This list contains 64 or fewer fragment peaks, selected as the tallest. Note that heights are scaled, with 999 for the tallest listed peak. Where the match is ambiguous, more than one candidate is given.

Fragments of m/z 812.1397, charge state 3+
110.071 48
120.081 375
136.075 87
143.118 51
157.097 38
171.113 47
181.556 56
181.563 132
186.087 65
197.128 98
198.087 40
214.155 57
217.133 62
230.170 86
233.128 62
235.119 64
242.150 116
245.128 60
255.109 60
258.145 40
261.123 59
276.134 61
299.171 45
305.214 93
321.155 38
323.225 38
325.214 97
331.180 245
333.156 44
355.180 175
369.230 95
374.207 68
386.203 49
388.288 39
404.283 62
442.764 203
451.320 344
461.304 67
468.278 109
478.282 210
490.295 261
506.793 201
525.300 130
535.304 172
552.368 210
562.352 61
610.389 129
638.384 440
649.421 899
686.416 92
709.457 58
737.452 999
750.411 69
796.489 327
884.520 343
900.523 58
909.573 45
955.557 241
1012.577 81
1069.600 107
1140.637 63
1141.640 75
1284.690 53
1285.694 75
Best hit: [+304.2071]-YGLVFAGGASGLQIFPTK[+304.2071]
Match confidence: 0.99
Molecular formula: C103[13C]14H182N22[15N]4O29
Theoretical neutral mass: 2433.3917 Da
Matched intensity: 68%
Annotation: y1 +K[+304.2071] = 451.32; y2 +T = 552.37; y3 +P = 649.42; y3^2 = 325.21; y4 +F = 796.49; y5 +I = 909.57; b1 +[+304.2071]-Y = 468.28; b2 +G = 525.30; b3 +L = 638.38; b4 +V = 737.45; b5 +F = 884.52; b6 +A = 955.56; b7 +G = 1012.58; b8 +G = 1069.60; b9 +A = 1140.64; b11 +SG = 1284.69; a3 = 610.39; a4 = 709.46; internal GL-28 = 143.12; internal GL = 171.11; internal AGG = 186.09; internal LQ-28 = 214.16; internal FP-28 = 217.13; internal LQ = 242.15; internal FP = 245.13; internal SGL = 258.15; internal FAG = 276.13; internal GLQ = 299.17; internal FAGG = 333.16; internal SGLQ = 386.20; immonium F = 120.08; immonium Y = 136.08; whole tag = 305.21; b9 13C = 1141.64; b11 13C = 1285.69

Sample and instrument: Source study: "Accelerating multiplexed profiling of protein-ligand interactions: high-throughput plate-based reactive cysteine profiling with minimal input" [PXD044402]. The sample was taken from Homo sapiens. Protein digestion was performed with trypsin. Acquisition details: instrument Orbitrap Eclipse, fragmentation HCD.